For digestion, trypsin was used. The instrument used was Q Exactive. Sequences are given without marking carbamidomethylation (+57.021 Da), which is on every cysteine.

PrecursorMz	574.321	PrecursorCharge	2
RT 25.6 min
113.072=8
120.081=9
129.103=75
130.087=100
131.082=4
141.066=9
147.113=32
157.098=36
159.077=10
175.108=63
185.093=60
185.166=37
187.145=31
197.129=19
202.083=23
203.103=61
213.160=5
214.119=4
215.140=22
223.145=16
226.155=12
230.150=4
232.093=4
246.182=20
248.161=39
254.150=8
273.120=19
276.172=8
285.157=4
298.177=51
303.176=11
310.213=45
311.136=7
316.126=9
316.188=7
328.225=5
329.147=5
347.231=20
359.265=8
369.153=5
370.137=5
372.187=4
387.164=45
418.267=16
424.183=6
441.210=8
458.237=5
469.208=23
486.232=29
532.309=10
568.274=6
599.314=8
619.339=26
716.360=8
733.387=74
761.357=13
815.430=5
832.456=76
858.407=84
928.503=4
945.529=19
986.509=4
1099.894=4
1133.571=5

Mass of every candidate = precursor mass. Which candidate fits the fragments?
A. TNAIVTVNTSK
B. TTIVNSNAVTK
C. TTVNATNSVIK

Answer: B
Matches (b and y ions) = 1 for A, 11 for B and 4 for C.

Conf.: very strong
Assigned peaks: {"147.113": "y1 +K", "248.161": "y2 +T", "347.231": "y3 +V", "418.267": "y4 +A", "532.309": "y5 +N", "619.339": "y6 +S", "733.387": "y7 +N", "832.456": "y8 +V", "945.529": "y9 +I", "203.103": "b2 +TT", "316.188": "b3 +I", "129.103": "y1-H2O", "130.087": "y1-NH3", "230.150": "y2-H2O", "716.360": "y7-NH3", "815.430": "y8-NH3", "928.503": "y9-NH3", "185.093": "b2-H2O", "298.177": "b3-H2O", "175.108": "a2", "185.166": "int. IV-CO", "187.145": "int. TI-CO", "197.129": "int. TI-H2O", "202.083": "int. NS", "213.160": "int. IV", "214.119": "int. VN", "215.140": "int. TI", "273.120": "int. SNA", "285.157": "int. NAV", "316.126": "int. NSN", "372.187": "int. SNAV", "387.164": "int. NSNA"}